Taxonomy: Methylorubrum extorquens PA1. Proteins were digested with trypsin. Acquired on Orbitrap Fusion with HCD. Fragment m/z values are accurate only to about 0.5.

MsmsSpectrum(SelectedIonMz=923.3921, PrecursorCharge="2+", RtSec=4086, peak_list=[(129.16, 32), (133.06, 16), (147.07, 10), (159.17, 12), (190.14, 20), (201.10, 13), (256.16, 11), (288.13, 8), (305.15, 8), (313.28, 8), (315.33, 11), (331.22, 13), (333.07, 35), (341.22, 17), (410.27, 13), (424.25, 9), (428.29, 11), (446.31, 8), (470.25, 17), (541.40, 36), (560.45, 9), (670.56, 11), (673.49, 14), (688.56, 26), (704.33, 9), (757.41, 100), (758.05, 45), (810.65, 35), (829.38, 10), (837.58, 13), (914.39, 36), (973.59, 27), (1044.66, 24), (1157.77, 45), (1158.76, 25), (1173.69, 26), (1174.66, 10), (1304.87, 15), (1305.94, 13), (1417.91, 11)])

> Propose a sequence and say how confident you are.
DGC[Carbamidomethyl]PGWEAYSYNDAIK, 0.99

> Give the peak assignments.
y1 = 147.07; y3 = 331.22; y4 = 446.31; y5 = 560.45; y7 = 810.65; y8 = 973.59; y9 = 1044.66; y10 = 1173.69; y13++ = 757.41; y14++ = 837.58; b3 = 333.07; b6 = 673.49; y1-H2O = 129.16; y3-H2O = 313.28; y4-H2O = 428.29; b3-H2O = 315.33; a3 = 305.15; precursor-H2O++ = 914.39; imm W = 159.17; y10 13C = 1174.66

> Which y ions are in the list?
y1, y3, y4, y5, y7, y8, y9, y10, y13 and y14.

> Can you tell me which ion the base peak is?
m/z 757.41 is identified as y13++, representing the last 13 residues (PGWEAYSYNDAIK), charge 2+.